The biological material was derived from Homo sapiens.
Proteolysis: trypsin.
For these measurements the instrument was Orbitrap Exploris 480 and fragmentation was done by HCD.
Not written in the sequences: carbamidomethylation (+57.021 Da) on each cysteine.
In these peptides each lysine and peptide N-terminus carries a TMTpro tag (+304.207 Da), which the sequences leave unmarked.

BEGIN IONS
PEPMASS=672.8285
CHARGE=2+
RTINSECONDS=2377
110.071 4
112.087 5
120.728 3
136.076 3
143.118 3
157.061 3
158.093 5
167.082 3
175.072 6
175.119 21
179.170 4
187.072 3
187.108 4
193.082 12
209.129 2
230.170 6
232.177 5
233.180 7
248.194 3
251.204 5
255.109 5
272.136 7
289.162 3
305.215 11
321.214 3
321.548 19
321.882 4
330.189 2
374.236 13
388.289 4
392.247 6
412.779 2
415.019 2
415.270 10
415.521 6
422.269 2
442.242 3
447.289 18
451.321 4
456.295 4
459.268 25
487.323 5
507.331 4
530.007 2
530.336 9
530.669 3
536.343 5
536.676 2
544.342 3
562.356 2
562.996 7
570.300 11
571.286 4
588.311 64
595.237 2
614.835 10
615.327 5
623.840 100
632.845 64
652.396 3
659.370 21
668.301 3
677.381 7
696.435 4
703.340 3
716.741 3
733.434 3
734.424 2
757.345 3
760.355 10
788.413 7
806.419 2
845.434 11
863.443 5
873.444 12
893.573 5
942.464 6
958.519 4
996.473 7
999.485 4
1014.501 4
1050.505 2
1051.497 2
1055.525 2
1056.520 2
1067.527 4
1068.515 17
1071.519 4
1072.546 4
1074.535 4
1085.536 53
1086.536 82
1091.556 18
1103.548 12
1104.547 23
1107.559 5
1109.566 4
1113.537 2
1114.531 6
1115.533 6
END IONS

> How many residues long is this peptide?
9 amino acid residues.

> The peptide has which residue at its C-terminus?
Arginine (R).

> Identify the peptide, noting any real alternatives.
S[Phospho]LGDEGLNR, probability 0.99

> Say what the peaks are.
112.087 immonium R-NH3, 158.093 y1-NH3, 175.119 y1, 272.136 y2-NH3, 289.162 y2, 305.215 cleaved tag, 442.242 y4-NH3, 459.268 y4, 487.323 b2-H3PO4, 544.342 b3-H3PO4, 570.300 y5-H2O, 571.286 y5-NH3, 588.311 y5, 623.840 p-H3PO4^2, 659.370 b4-H3PO4, 703.340 y6, 757.345 b4, 760.355 y7, 788.413 b5-H3PO4, 845.434 b6-H3PO4, 873.444 y8, 958.519 b7-H3PO4